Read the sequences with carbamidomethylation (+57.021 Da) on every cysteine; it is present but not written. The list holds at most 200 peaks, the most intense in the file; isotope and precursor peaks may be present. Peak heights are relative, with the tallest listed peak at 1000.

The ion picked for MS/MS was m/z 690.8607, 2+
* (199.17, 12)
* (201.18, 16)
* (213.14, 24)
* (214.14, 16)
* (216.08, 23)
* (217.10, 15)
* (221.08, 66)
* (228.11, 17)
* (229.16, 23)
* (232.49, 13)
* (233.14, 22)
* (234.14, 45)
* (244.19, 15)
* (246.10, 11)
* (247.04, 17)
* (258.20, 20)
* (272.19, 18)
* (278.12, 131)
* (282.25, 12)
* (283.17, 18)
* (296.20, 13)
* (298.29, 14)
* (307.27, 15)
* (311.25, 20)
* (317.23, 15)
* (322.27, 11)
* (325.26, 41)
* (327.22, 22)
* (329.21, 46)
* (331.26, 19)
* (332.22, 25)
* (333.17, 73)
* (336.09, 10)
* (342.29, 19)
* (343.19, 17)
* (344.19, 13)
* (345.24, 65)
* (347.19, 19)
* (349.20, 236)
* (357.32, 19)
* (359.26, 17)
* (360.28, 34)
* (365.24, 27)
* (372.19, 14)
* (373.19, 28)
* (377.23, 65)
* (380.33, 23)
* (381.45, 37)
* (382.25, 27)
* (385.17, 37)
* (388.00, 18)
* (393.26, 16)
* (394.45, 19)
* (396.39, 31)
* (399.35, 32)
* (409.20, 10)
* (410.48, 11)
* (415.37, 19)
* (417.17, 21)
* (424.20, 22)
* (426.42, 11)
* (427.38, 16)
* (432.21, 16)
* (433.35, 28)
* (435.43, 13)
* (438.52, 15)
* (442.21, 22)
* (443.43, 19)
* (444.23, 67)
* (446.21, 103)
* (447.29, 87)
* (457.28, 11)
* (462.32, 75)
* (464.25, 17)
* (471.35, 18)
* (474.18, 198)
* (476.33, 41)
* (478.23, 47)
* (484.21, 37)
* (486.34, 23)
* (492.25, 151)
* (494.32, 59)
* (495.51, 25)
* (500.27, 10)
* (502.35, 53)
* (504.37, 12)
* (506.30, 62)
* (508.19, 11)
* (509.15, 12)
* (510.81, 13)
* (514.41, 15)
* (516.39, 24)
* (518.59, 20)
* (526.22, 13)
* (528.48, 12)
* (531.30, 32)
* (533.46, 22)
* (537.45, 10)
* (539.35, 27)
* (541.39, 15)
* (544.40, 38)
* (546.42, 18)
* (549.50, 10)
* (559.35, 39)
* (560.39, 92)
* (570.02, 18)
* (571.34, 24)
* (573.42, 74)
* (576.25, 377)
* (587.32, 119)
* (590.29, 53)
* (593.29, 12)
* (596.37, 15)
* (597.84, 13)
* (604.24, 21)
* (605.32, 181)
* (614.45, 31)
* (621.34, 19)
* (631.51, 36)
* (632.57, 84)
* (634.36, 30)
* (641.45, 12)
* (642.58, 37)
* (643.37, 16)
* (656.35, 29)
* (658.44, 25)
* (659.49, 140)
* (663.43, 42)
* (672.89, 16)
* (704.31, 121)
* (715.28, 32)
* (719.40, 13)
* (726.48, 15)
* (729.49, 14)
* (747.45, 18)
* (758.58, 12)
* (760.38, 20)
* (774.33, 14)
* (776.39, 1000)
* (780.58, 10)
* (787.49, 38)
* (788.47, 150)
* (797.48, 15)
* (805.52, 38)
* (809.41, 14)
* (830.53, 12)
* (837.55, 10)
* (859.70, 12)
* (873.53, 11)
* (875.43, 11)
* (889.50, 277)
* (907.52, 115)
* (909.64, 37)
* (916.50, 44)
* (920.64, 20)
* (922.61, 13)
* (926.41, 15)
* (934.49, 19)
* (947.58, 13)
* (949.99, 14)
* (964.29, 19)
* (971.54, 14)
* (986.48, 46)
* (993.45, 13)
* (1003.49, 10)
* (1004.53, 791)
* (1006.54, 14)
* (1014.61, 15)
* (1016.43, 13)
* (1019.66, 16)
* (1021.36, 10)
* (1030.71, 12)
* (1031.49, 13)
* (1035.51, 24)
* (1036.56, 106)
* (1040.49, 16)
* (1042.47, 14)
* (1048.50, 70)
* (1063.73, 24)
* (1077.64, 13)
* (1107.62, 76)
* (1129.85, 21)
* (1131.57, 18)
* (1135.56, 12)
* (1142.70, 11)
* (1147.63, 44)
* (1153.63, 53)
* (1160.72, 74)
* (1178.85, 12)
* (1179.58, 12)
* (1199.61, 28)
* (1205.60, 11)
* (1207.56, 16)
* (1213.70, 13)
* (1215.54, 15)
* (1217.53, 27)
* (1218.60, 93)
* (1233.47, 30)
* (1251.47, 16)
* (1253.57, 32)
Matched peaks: 234.14 y2 +SK; 333.17 y3 +V; 462.32 y4 +E; 576.25 y5 +N; 776.39 y7 +VT; 889.50 y8 +I; 1004.53 y9 +D; 1160.72 y11 +GV; 221.08 b2 +YG; 278.12 b3 +G; 377.23 b4 +V; 492.25 b5 +D; 605.32 b6 +I; 704.31 b7 +V; 805.52 b8 +T; 1048.50 b10 +NE; 1147.63 b11 +V; 444.23 y4-H2O; 559.35 y5-NH3; 986.48 y9-H2O; 1199.61 y12-H2O; 474.18 b5-H2O; 587.32 b6-H2O; 787.49 b8-H2O; 349.20 a4
Best candidate: YGGVDIVTNEVSK 0.99
Modified residues: none
Formula: C60H97N15O22
Theoretical neutral mass: 1379.6933 Da
Mass error: +9.8 ppm
Matched intensity: 49%
Cleavages seen: 10 of 12
Measured neutral mass: 1379.707 Da
Order not shown by the fragments: Y1-G2, S12-K13

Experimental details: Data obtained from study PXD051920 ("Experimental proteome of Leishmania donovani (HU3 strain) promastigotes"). Sample from Leishmania donovani. Recorded for this sample: strain: HU3; material: promastigote cells; time: mid-logarithmic growth phase; medium: RPMI with 10% fetal bovine serum and hemin. Digestion was done with trypsin. Measurements were performed with LTQ Orbitrap Velos as the instrument. MS2 resolution: low (0.5 m/z tolerance).